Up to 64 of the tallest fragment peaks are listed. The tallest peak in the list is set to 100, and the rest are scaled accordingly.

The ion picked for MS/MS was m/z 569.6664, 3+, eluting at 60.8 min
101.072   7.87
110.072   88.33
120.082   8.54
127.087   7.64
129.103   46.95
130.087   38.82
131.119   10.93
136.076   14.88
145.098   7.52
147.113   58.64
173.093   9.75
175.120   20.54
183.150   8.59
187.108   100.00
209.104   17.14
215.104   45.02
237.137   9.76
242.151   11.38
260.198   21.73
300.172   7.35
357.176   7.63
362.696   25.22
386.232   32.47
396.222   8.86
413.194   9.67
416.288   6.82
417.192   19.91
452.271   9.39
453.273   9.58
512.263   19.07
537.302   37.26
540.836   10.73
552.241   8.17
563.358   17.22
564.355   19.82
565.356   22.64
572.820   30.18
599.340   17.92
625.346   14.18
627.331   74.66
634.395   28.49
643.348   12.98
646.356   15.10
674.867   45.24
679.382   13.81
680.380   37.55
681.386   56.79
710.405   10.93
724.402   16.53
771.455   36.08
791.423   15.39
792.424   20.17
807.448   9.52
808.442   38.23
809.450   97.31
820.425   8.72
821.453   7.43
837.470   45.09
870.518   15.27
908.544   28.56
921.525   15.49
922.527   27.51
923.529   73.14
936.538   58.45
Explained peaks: Imm-H (110.072); b5 (627.331); y1 (147.113); b8 (936.538); y1-H2O (129.103); b12^2 (674.867); b7 (837.470); y1-NH3 (130.087); b9^2 (537.302); y7 (771.455); y7^2 (386.232); b10^2 (572.820); a8 (908.544); y6 (634.395); b6^2 (362.696); y2 (260.198); b3 (417.192); a5 (599.340); y5 (563.358); int. HA (209.104); b13^2 (724.402); y8 (870.518); b11^2 (646.356); y10^2 (540.836); int. VH (237.137); int. HAFG (413.194); Imm-F (120.082); y4 (416.288)
What it could be:
  ERMPLPLVHAFGVLK | 99%
Elemental formula: C80H131N21O18S; Theoretical neutral mass: 1705.9702 Da; Intensity explained: 51%; Protein match: Fumarate hydratase, mitochondrial (FUM1, P08417); Residues the ladder does not order: E1-M3, P4-L5

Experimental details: The origin of the sample is Saccharomyces cerevisiae. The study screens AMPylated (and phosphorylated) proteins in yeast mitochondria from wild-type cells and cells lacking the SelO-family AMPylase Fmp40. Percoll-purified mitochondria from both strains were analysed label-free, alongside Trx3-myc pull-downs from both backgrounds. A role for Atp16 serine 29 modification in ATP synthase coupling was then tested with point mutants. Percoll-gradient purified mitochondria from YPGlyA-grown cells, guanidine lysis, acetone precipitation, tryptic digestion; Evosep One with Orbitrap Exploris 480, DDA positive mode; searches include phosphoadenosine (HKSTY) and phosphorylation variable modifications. Recorded for this sample: material: mitochondria; genotype: wild type; method: Orbitrap Exploris 480, DDA positive mode. Peptides were generated by digestion with trypsin. The spectra were recorded with HCD fragmentation.